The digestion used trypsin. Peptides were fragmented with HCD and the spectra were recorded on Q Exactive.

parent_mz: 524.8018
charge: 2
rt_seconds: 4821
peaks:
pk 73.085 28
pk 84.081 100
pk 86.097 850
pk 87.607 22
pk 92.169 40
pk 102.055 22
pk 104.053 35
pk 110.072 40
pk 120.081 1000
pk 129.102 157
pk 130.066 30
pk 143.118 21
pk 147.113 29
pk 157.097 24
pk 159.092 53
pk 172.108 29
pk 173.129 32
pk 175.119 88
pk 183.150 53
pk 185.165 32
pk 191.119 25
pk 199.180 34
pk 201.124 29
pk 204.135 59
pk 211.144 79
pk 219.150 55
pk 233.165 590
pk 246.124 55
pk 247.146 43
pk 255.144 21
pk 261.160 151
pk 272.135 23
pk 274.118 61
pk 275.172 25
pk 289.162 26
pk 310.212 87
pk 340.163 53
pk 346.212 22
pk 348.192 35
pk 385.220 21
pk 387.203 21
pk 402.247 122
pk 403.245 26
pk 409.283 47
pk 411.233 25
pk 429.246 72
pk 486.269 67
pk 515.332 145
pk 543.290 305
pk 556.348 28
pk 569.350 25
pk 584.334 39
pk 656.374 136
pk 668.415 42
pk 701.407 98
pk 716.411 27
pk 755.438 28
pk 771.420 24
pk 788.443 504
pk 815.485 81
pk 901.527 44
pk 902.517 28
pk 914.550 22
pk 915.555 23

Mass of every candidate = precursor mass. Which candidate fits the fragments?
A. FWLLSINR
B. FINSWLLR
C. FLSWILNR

(C)
Matched ions (b and y): 4 for A, 4 for B and 9 for C.

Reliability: 99%
Fragment annotation:
y1 +R	175.119
y2 +N	289.162
y3 +L	402.247
y4 +I	515.332
y5 +W	701.407
y6 +S	788.443
y7 +L	901.527
b2 +FL	261.160
b3 +S	348.192
y2-NH3	272.135
y3-NH3	385.220
y6-NH3	771.420
a2	233.165
internal LS-CO	173.129
internal LS	201.124
internal SW-CO	246.124
internal SW	274.118
internal LSW	387.203
imm L/I	86.097
imm F	120.081
imm W	159.092
Likely co-fragmented peptide: MKPLVVFVLGGPGAGK, 3+, precursor 523.98. Ions: y1 147.113, y2 204.135, y3 275.172, y5 429.246, y6 486.269, y7 543.290, b5 569.350, y8 656.374, b6 668.415, y9 755.438, b7 815.485, y10 902.517, b8 914.550